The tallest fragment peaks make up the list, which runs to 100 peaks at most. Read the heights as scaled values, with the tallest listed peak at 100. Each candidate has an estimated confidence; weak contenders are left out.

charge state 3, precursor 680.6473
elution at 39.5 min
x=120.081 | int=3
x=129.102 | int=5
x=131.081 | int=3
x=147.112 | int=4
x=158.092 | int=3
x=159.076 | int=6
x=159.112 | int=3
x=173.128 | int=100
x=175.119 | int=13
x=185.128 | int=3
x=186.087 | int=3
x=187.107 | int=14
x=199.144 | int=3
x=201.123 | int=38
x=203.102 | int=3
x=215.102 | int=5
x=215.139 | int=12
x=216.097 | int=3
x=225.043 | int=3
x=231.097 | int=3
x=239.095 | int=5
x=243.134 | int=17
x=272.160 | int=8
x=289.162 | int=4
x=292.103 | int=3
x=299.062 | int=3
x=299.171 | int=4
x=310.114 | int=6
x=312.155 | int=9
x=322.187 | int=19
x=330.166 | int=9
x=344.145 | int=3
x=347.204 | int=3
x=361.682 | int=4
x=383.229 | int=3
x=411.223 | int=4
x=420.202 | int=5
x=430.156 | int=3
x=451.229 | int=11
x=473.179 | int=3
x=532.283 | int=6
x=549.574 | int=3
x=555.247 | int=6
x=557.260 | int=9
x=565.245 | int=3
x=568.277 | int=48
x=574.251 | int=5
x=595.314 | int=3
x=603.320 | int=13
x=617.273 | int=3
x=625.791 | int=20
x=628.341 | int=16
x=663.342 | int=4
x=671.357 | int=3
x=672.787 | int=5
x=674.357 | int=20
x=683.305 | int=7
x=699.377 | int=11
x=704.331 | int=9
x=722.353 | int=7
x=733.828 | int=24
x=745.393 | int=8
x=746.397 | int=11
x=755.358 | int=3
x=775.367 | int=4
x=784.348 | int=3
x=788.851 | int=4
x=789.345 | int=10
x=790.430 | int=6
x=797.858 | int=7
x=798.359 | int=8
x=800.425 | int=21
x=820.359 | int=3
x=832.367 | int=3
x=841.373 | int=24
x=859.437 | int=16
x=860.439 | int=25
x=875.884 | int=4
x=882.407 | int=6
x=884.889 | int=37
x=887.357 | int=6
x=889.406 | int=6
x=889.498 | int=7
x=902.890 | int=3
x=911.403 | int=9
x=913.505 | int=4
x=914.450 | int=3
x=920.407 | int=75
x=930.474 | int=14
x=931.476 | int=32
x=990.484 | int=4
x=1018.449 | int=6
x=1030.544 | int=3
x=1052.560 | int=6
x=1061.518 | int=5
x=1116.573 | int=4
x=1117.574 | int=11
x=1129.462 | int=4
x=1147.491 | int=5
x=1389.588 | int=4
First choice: SIASSQTDDGQIDRN[+0.9840]EFR
Confidence: confident, 99%
PTMs: deamidation on N15
Calculated monoisotopic mass: 2038.9192 Da
Precursor error: +0.4 ppm
Bond coverage: 12 of 17
Assigned peaks:
Imm-F 120.081
int AS-CO 131.081
y1-NH3 158.092
int AS 159.076
a2 173.128
y1 175.119
int IA 185.128
int GQ 186.087
b2 201.123
int SQ 216.097
b3 272.160
int GQI 299.171
y2 322.187
y5^2 361.682
y3 451.229
b6-NH3 557.260
y9^2 568.277
y10-NH3^2 617.273
y10^2 625.791
y11^2 683.305
y5 722.353
y12^2 733.828
y13-H2O^2 788.851
y13-NH3^2 789.345
y13^2 797.858
y13^2 isotope 798.359
y6-NH3 820.359
y14-H2O^2 832.367
y14^2 841.373
y15-H2O^2 875.884
y15^2 884.889
y16-H2O^2 911.403
y16^2 920.407

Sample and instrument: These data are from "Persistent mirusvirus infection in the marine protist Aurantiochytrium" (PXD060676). Conditions of this sample: organism: Aurantiochytrium limacinum; strain: ATCC MYA-1381. The protease here was trypsin. Measured on Orbitrap Fusion Lumos (HCD).